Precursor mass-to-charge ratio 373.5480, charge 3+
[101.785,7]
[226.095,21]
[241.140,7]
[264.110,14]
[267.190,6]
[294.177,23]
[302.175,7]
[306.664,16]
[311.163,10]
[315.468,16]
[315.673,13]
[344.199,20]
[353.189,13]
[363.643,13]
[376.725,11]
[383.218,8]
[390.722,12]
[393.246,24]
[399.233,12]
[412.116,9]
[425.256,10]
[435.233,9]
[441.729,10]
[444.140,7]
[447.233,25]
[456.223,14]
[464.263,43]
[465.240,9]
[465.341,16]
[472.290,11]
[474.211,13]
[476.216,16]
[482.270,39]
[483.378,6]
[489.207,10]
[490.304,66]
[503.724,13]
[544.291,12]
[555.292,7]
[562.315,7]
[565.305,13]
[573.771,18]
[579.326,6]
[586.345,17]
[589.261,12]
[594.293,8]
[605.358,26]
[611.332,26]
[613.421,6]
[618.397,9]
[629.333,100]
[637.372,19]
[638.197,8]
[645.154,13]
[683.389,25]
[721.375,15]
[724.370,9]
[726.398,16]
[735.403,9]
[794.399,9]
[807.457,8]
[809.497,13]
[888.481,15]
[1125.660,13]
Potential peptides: {"[Glu->pyro-Glu]-ENKKFPVFK": 0.45}
Explained peaks: 294.177 (y2), 306.664 (b5-NH3++), 393.246 (y3), 464.263 (b4-H2O), 465.240 (b4-NH3), 472.290 (y4-H2O), 482.270 (b4), 490.304 (y4), 611.332 (b5-H2O), 629.333 (b5), 637.372 (y5), 726.398 (b6), 807.457 (b7-H2O)

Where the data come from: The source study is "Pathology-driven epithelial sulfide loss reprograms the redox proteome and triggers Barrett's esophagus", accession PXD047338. Organism(s): Homo sapiens. Protein digestion was performed with trypsin. Instrument for these spectra: timsTOF Pro 2.